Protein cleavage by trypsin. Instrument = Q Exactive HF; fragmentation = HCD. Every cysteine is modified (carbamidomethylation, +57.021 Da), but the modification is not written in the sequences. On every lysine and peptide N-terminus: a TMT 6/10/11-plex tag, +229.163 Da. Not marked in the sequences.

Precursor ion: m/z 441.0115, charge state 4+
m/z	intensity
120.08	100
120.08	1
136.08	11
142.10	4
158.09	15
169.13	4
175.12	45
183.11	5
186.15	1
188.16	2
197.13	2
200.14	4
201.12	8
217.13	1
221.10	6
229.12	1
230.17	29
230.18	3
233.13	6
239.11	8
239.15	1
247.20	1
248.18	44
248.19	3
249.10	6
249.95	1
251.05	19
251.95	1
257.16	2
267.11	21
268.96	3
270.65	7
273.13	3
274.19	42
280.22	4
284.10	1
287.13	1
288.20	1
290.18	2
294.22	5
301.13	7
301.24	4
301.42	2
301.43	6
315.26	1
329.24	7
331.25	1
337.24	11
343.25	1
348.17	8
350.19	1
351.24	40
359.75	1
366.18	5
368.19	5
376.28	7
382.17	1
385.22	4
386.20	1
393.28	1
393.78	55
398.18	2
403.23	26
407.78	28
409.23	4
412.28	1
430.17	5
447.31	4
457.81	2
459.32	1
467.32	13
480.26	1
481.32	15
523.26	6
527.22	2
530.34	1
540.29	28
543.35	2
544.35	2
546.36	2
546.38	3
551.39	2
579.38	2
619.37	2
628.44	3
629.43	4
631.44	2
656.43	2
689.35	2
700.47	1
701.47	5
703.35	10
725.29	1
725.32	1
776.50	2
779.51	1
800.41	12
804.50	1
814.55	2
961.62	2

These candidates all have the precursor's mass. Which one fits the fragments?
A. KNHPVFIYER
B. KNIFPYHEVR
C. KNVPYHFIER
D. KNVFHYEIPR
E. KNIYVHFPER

Answer: B, KNIFPYHEVR.

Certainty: 0.99
Interpreted peaks: 120.08 Imm-F, 136.08 Imm-Y, 158.09 y(1)-NH3, 175.12 y(1), 201.12 int. EV-CO, 229.12 int. EV, 230.17 intact tag, 239.11 int. HE-CO, 249.10 int. HE-H2O, 257.16 y(2)-NH3, 267.11 int. HE, 270.65 y(4)^2, 273.13 int. YH-CO, 274.19 y(2), 294.22 b(1)^2, 301.13 int. YH, 348.17 int. HEV-H2O, 351.24 b(2)^2, 366.18 int. HEV, 385.22 y(3)-H2O, 386.20 y(3)-NH3, 398.18 int. PYH, 403.23 y(3), 407.78 b(3)^2, 430.17 int. YHE, 481.32 b(4)^2, 523.26 y(4)-NH3, 527.22 int. PYHE, 540.29 y(4), 701.47 b(2), 703.35 y(5), 800.41 y(6), 814.55 b(3), 961.62 b(4)